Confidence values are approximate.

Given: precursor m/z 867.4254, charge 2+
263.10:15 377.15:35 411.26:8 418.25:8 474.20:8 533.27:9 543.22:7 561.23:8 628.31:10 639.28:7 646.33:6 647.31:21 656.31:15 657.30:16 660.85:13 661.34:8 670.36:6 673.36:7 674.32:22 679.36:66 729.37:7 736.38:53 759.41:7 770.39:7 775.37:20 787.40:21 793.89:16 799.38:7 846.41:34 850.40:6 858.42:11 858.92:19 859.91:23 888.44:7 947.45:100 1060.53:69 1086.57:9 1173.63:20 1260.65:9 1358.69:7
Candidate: FDNPSLITAQNDKDR
Certainty: 99%
Close rivals: none
Mods: none
Mass error: -1.0 ppm
Matched intensity: 84%
Bond coverage: 12 of 14
Residues whose order the peaks leave open: K13-R15
Fragment assignments: 947.45 = y8+; 1060.53 = y9+; 679.36 = y12++; 736.38 = y13++; 377.15 = b3+; 846.41 = y7+; 674.32 = b6+; 787.40 = b7+; 647.31 = y5+; 775.37 = y6+; 1173.63 = y10+; 858.92 = precursor-NH3++; 657.30 = b6-NH3+; 793.89 = y14++; 656.31 = b6-H2O+; 263.10 = b2+; 858.42 = precursor-H2O++; 1260.65 = y11+; 533.27 = y4+; 561.23 = b5+; 418.25 = y3+; 474.20 = b4+; 411.26 = internal-PSLI; 543.22 = b5-H2O+; 888.44 = b8+; 670.36 = y12-H2O++

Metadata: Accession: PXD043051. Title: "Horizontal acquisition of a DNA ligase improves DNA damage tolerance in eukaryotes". Species of origin: Adineta vaga. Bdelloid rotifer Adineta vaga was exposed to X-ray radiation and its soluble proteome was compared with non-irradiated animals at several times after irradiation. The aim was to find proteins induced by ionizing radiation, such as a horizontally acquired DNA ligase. Conditions of this sample: material: whole animal soluble protein extract. Cleavage enzyme: trypsin. Spectra were acquired on timsTOF Pro.